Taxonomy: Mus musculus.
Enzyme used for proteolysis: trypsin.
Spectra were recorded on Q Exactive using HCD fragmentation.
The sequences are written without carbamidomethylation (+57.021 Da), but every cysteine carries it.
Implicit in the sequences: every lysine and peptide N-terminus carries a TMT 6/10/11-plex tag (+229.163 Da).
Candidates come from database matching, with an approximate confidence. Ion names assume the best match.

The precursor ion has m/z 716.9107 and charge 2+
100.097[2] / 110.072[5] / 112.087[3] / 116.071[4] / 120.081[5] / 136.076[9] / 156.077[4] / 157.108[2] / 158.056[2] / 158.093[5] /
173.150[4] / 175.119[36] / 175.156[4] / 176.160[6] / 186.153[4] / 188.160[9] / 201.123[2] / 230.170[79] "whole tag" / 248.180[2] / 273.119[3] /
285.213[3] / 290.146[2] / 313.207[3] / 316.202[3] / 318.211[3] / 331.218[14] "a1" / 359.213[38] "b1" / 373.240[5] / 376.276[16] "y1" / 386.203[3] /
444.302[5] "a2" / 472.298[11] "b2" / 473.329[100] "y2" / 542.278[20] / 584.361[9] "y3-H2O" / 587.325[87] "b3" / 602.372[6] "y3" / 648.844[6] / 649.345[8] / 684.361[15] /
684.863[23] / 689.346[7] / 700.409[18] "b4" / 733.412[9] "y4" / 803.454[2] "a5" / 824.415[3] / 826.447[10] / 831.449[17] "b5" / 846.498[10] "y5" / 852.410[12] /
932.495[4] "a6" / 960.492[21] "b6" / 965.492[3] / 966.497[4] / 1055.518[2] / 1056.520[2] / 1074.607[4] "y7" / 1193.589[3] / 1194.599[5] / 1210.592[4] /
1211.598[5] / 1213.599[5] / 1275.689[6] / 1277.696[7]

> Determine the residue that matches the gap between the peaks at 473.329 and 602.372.
A residue mass of 129.043, that of glutamate (E), matches the observed gap of 129.043.

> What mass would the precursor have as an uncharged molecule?
1431.807 Da, found by subtracting 1.00728 from the m/z and multiplying the difference by 2.

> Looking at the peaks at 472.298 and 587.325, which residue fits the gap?
Gap: 115.027 | Match: aspartate (D) | Residue mass: 115.027

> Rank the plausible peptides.
ELDIMEPK
Confidence: 99%

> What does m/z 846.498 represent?
The identity of the m/z 846.498 peak is y5: the last 5 residues (IMEPK), charge 1+.

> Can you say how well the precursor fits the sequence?
Theoretical m/z 716.9097; mass error +1.4 ppm.